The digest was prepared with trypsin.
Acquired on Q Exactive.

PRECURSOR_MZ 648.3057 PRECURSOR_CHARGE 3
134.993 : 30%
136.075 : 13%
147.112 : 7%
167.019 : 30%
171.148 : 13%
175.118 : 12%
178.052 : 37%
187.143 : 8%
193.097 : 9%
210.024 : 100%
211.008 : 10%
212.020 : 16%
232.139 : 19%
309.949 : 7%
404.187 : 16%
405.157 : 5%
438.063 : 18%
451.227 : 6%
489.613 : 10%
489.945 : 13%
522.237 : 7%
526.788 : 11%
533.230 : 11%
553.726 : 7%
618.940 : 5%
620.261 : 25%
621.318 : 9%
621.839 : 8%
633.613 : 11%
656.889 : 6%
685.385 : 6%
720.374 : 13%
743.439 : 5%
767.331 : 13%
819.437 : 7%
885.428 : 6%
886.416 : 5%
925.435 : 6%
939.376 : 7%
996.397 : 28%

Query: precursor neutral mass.
Subtract 1.00728 from the m/z and multiply the result by 3: 1941.895 Da.

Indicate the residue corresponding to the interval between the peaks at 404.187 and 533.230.
The gap comes to 129.043. The residue that fits is glutamate (E), residue mass 129.043.

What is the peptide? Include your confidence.
VVKDFMVQGGDFSEGN(deam)GR
Conf.: high

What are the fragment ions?
175.118 = y1 | 232.139 = y2 | 404.187 = y4 | 533.230 = y5 | 620.261 = y6 | 767.331 = y7 | 939.376 = y9 | 996.397 = y10 | 720.374 = b6 | 819.437 = b7 | 553.726 = y11-H2O²⁺ | 171.148 = a2 | 522.237 = internal KDFM

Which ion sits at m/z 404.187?
What appears at m/z 404.187 is y4, namely the last 4 residues (GNGR), charge 1+.

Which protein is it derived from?
Peptidyl-prolyl cis-trans isomerase G (PPIG, Q13427, Homo sapiens), residues 68 to 85; it is shared, with other genes numbering 1.

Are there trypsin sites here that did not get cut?
The missed-cleavage count is 1, with no cut after K3.